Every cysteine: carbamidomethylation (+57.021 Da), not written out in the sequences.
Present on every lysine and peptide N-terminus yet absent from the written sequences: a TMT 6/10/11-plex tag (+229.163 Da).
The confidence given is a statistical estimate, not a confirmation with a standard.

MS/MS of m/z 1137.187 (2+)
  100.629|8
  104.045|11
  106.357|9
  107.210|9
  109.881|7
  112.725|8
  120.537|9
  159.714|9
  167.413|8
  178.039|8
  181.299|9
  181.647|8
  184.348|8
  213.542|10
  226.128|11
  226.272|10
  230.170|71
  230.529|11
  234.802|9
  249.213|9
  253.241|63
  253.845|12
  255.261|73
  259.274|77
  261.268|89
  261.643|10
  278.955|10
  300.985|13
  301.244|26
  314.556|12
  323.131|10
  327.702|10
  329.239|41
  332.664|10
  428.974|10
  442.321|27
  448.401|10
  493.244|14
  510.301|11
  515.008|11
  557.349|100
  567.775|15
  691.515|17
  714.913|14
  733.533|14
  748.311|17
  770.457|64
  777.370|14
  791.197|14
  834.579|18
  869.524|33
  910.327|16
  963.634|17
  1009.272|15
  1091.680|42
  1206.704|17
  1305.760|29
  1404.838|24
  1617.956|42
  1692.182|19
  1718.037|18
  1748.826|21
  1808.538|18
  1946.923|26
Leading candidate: VLDVNVVVDQETKK (confidence 99%)
Mods: only the fixed ones; Calculated monoisotopic mass: 2272.3611 Da; Cleavages seen: 11 of 13; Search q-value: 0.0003; From protein: RNA-binding protein Musashi (MGAL_10B043474, A0A8B6D2S3); Residues: 140-153; Species: Mytilus galloprovincialis
Fragment assignments: y2 +KK = 733.53; y3 +T = 834.58; y5 +QE = 1091.68; y6 +D = 1206.70; y7 +V = 1305.76; y8 +V = 1404.84; y10 +NV = 1617.96; b1 +V = 329.24; b2 +L = 442.32; b3 +D = 557.35; b5 +VN = 770.46; b6 +V = 869.52; a1 = 301.24; cleaved tag = 230.17

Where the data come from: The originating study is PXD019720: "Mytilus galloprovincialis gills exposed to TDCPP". The sample comes from Mytilus galloprovincialis. Sample details: run type: fraction series; material: gills; mixed conditions: control, solvent control (acetone) and TDCPP 10 µg/L at 7 and 28 days; extract: high pH reversed-phase peptide fraction; fraction: fraction 5. The protease here was trypsin. Note that the instrument was LTQ Orbitrap Elite.